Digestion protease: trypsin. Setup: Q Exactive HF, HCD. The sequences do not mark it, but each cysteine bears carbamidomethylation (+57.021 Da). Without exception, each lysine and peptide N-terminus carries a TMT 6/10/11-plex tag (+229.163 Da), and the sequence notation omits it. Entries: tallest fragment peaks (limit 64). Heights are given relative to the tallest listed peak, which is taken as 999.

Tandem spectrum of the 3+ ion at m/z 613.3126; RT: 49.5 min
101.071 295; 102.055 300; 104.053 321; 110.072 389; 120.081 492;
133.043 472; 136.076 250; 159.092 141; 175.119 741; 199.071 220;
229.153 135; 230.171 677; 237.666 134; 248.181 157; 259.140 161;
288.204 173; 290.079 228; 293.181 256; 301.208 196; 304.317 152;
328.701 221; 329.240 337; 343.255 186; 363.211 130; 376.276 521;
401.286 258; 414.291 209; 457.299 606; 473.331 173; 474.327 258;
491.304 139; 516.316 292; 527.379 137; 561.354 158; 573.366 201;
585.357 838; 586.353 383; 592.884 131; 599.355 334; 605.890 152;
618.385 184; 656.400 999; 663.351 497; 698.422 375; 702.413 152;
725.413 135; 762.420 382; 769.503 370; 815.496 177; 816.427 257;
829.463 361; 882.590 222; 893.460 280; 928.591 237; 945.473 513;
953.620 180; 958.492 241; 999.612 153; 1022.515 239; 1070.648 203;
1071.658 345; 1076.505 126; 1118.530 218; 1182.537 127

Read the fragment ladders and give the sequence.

Taking the precursor at m/z 613.3126 with its charge of 3+, we get a neutral mass of 1836.916 Da.

y ions, from the C-terminus, starting at water plus a proton (19.018):
y1 175.119: +156.101 = R
y2 288.204: +113.085 = L/I
y3 401.286: +113.082 = L/I
y4 516.316: +115.030 = D
y5 663.351: +147.035 = M(+15.99)
y6 762.420: +99.069 = V
y7 893.460: +131.040 = M
y9 1182.537: +289.077 = maybe C(+57.02) + E; order not shown
Spacing between the final y ion and MH+: 655.39 = a stretch that the mass alone does not identify

b series, reading in from the N-terminus, initial value a proton (1.007):
b1 329.240: +328.233 = V with the terminal +229.16
b2 457.299: +128.059 = Q
b3 585.357: +128.058 = Q
b4 656.400: +71.043 = A
b5 816.427: +160.027 = C(+57.02)
b6 945.473: +129.046 = E
b7 1076.505: +131.032 = M

Record: peptide VQQACEMVM(+15.99)DILR, matched; mass 1836.910 Da, calculated. Caveat: nothing in these steps tells L from I.

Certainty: high, 99%
Marked peaks: 175.119 [y1] | 288.204 [y2] | 401.286 [y3] | 516.316 [y4] | 663.351 [y5] | 762.420 [y6] | 893.460 [y7] | 1182.537 [y9] | 329.240 [b1] | 457.299 [b2] | 585.357 [b3] | 656.400 [b4] | 816.427 [b5] | 945.473 [b6] | 1076.505 [b7] | 599.355 [y5-CH4SO] | 698.422 [y6-CH4SO] | 829.463 [y7-CH4SO] | 1118.530 [y9-CH4SO] | 101.071 [immonium Q] | 102.055 [immonium E] | 104.053 [immonium M] | 133.043 [immonium C(cam)] | 230.171 [intact tag]